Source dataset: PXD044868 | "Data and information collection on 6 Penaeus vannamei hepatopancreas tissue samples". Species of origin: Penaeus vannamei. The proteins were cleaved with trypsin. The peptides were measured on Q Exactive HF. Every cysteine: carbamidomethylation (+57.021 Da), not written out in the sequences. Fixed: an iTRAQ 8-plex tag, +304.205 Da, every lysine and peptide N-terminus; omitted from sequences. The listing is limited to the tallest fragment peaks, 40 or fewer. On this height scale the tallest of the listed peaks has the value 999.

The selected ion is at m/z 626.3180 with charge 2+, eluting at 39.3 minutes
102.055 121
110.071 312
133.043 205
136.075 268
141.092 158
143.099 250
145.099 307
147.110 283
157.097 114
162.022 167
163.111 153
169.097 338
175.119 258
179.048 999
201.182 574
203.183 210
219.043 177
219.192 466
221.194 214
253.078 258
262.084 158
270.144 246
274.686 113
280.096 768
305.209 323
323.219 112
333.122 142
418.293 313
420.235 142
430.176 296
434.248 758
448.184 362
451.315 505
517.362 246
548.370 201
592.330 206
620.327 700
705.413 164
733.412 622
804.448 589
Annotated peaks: y1 +C (179.048); y2 +T (280.096); y4 +PA (448.184); b1 +E (434.248); b2 +W (620.327); b3 +I (733.412); b4 +A (804.448); y2-H2O (262.084); y3-H2O (333.122); y4-H2O (430.176); a2 (592.330); a3 (705.413); internal AP (169.097); internal PAT (270.144); imm. E (102.055); imm. C(cam) (133.043); tag ion (305.209)
Top hit: EWIAPATC (99%)
Mods: only the fixed ones; Formula: C49[13C]7H86N13[15N]O16S; Calculated mass: 1250.6272 Da; Precursor mass error: -4.6 ppm; Bonds covered: 6 of 7; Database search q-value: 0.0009; Source protein: Carboxypeptidase A2-like (C7M84_015306, A0A423U9K3); Location: 208-215; Precursor neutral mass: 1250.621 Da; Stretches of unproven order: P5-A6